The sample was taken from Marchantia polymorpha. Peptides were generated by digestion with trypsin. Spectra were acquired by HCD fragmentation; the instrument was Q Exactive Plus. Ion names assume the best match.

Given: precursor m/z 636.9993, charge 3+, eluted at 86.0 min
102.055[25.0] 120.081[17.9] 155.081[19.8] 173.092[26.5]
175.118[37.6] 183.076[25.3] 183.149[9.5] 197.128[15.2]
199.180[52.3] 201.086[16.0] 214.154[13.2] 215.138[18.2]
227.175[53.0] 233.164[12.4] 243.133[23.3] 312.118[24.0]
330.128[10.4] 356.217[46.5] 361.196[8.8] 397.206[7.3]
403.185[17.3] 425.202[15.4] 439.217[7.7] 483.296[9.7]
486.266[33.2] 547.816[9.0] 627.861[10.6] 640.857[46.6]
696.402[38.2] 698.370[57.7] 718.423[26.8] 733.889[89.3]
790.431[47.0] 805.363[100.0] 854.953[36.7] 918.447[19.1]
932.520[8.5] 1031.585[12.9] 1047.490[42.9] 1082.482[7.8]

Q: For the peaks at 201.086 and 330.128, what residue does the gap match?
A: Measured gap 129.042 versus residue mass 129.043: a match to glutamate (E).

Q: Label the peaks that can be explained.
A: a1 = 102.06, a2 = 173.09, y1 = 175.12, b2-18 = 183.08, internal PV = 197.13, b2 = 201.09, internal EL-28 = 215.14, internal EL = 243.13, b3-18 = 312.12, b3 = 330.13, b4-18 = 425.20, y8(2+) = 483.30, y4 = 486.27, y9(2+) = 547.82, y10(2+) = 640.86, y6 = 696.40, y11(2+) = 698.37, y12(2+) = 733.89, y13(2+) = 790.43, y14(2+) = 854.95, b9-18 = 1082.48

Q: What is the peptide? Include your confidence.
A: EAELADWERIPLPVDR
Certainty: confident, 99%

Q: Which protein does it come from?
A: Photosynthesis system II assembly factor Ycf48/Hcf136-like domain-containing protein (AXG93_2278s1110, A0A176WI58), residues 112 to 127.

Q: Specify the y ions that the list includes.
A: y1, y4, y6, y8, y9, y10, y11, y12, y13 and y14.

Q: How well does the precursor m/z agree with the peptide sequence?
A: By calculation the m/z is 636.9987, which means an error of +1.0 ppm.

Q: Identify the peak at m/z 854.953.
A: The peak at m/z 854.953 belongs to y14(2+), i.e. the last 14 residues (ELADWERIPLPVDR), charge 2+.